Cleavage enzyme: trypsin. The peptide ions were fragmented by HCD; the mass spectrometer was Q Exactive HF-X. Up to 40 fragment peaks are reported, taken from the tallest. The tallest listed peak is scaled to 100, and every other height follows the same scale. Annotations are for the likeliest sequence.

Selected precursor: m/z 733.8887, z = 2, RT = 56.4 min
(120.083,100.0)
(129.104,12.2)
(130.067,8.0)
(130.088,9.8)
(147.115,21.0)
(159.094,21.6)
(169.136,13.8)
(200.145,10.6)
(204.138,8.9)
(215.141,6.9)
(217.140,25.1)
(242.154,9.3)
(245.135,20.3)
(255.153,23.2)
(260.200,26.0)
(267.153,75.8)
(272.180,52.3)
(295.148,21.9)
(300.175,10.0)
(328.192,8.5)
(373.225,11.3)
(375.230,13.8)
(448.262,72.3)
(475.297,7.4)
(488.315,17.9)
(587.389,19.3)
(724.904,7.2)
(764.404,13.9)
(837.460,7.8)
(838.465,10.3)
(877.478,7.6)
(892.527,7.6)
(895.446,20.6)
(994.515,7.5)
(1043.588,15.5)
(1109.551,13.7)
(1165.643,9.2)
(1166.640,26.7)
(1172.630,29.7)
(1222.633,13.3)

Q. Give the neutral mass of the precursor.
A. 1465.763 Da [(m/z − 1.00728) × 2].

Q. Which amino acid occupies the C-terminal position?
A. Lysine (K).

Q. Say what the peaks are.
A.
F immonium: 120.083
a2: 267.153
y10: 1172.630
y2: 260.200
b2: 295.148
y1: 147.115
y5: 587.389
y4: 488.315
y9: 1043.588
y3: 375.230
y1-H2O: 129.104
y1-NH3: 130.088
internal VLD: 328.192

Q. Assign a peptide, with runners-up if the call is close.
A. FFEDNNIVLDIK
Confidence in the match: 99%

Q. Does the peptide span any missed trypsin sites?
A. Zero.